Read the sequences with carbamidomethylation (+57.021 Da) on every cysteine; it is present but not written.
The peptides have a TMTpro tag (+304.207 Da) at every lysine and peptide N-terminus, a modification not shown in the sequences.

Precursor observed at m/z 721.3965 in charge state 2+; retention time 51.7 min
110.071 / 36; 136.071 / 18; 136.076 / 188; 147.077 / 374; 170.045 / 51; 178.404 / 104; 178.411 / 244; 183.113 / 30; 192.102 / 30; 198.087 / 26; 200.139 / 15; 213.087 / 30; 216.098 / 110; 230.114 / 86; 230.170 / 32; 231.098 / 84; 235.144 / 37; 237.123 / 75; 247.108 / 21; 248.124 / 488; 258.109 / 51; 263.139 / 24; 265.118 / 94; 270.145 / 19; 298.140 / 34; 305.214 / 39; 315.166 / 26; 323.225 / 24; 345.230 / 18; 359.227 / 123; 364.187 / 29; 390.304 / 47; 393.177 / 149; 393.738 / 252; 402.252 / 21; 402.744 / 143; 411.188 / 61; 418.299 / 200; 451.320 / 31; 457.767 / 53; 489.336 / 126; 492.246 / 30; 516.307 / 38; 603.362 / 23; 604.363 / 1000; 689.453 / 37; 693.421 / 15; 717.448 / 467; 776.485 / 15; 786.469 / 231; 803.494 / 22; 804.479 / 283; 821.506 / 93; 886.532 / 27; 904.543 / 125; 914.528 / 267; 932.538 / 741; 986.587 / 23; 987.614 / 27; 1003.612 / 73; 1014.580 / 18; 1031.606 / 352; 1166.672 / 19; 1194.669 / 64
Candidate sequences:
* IADISQVYTQ (confidence 99%)
Mods: only the fixed ones
Formula: C58[13C]7H105N13[15N]2O21
Calculated mass: 1440.7785 Da
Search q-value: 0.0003
Protein: Proteasome subunit alpha type-6 (PSMA6, P60900)
Species: Homo sapiens
Observed mass: 1440.778 Da
Termini: one end was not made by the enzyme
Residues the ladder does not order: none
Annotated peaks:
| m/z | ion |
|---|---|
| 136.076 | immonium Y |
| 147.077 | y_1 |
| 198.087 | int(SQ-H2O) |
| 216.098 | int(SQ) |
| 230.114 | y_2-H2O |
| 231.098 | y_2-NH3 |
| 235.144 | int(VY-CO) |
| 237.123 | int(YT-CO) |
| 247.108 | int(YT-H2O) |
| 248.124 | y_2 |
| 263.139 | int(VY) |
| 265.118 | int(YT) |
| 305.214 | whole tag |
| 315.166 | int(SQV) |
| 364.187 | int(VYT) |
| 390.304 | a_1 |
| 393.177 | y_3-H2O |
| 411.188 | y_3 |
| 418.299 | b_1 |
| 489.336 | b_2 |
| 492.246 | y_4-H2O |
| 604.363 | b_3 |
| 689.453 | a_4 |
| 717.448 | b_4 |
| 776.485 | a_5 |
| 786.469 | b_5-H2O |
| 804.479 | b_5 |
| 904.543 | a_6 |
| 914.528 | b_6-H2O |
| 932.538 | b_6 |
| 1003.612 | a_7 |
| 1014.580 | b_7-NH3 |
| 1031.606 | b_7 |
| 1166.672 | a_8 |
| 1194.669 | b_8 |

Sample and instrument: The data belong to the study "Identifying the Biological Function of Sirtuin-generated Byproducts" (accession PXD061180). The sample comes from Homo sapiens. Sample details: strain: HCT116; material: cell lysate; extract: soluble fraction after 48-58 °C heat gradient; multiplexed treatments: water control, O-acetyl-ADP-ribose, ADP-ribose, nicotinamide, NAD, AMP (1 mM each). The digestion used trypsin. Data were collected with HCD fragmentation on Orbitrap Fusion Lumos.